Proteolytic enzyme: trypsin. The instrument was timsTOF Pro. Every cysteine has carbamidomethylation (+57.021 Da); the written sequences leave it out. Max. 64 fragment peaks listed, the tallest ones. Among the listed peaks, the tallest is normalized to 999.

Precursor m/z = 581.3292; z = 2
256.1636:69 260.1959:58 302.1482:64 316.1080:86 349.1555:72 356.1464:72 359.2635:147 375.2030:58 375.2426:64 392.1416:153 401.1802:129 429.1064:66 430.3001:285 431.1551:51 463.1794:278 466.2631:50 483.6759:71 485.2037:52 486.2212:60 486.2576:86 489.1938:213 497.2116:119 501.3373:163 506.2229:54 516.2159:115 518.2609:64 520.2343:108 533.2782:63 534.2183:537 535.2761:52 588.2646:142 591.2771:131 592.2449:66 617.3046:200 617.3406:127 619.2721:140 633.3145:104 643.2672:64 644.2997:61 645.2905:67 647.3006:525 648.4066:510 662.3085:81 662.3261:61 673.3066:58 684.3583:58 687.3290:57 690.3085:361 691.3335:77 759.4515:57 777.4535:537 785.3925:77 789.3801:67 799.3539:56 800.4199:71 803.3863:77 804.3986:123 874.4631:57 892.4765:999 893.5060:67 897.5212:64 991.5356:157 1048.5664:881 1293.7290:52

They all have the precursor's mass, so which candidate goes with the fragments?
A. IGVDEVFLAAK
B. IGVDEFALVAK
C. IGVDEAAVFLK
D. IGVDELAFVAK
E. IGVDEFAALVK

Option: E; peptide: IGVDEFAALVK. Ion matches (b and y): 5 for A, 7 for B, 6 for C, 5 for D and 9 for E.

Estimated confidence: high, 99%
Interpreted peaks:
- 256.1636: int. AAL
- 359.2635: y3
- 392.1416: int. DEF
- 430.3001: y4
- 463.1794: int. DEFA
- 501.3373: y5
- 648.4066: y6
- 759.4515: y7-H2O
- 777.4535: y7
- 785.3925: b8-H2O
- 803.3863: b8
- 874.4631: y8-H2O
- 892.4765: y8
- 991.5356: y9
- 1048.5664: y10